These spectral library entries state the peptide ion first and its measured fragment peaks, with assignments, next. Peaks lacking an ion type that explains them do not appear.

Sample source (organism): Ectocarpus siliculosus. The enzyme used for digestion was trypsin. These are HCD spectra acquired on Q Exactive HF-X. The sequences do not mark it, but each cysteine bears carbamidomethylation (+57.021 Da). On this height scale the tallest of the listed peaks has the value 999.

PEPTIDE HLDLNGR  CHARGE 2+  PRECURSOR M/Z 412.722
86.10 298 imm L/I
87.06 34 imm N
88.04 35 imm D
110.07 999 imm H
112.09 53 imm R-NH3
129.11 31 imm R
158.09 44 y1-NH3
175.12 203 y1
223.16 409 a2
232.14 27 y2
251.15 261 b2
329.15 20 y3-NH3
346.18 30 y3
366.18 44 b3
403.72 19 prec-H2O++
459.27 154 y4
574.30 254 y5
687.38 142 y6
Assignment confidence: 99%

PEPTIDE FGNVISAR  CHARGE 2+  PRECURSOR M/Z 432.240
60.05 16 imm S
72.08 154 imm V
86.10 446 imm L/I
87.06 120 imm N
112.09 22 imm R-NH3
120.08 999 imm F
158.09 46 y1-NH3
159.08 23 internal SA
172.07 24 internal GN
173.13 33 internal IS-CO
175.12 213 y1
177.10 111 a2
183.11 14 internal IS-H2O
185.16 47 internal VI-CO
186.12 102 internal NV-CO
201.12 29 internal IS
205.10 195 b2
213.16 19 internal VI
214.12 35 internal NV
229.13 24 y2-NH3
246.16 25 y2
271.14 34 internal GNV
316.16 38 y3-NH3
319.14 200 b3
333.19 216 y3
428.26 16 y4-H2O
429.25 18 y4-NH3
446.27 393 y4
545.34 124 y5
659.38 91 y6
699.38 50 y7-NH3
716.40 118 y7
Assignment confidence: 99%

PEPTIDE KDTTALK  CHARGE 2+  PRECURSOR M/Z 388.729
74.06 24 imm T
84.08 999 imm K-NH3
86.10 285 imm L/I
101.11 35 a1
129.10 714 y1-H2O
130.09 354 y1-NH3
147.11 662 y1
226.12 35 b2-H2O
227.10 48 b2-NH3
242.19 41 y2-H2O
244.13 50 b2
256.13 39 internal TTA-H2O
260.20 149 y2
274.14 35 internal TTA
300.12 33 internal DTT-H2O
318.13 31 internal DTT
328.15 17 b3-NH3
331.23 34 y3
345.18 22 b3
380.22 326 prec-NH3++
428.22 18 b4-H2O
432.28 40 y4
499.25 20 b5-H2O
500.24 41 b5-NH3
517.27 52 b5
533.33 110 y5
630.34 38 b6
648.36 180 y6
Assignment confidence: 99%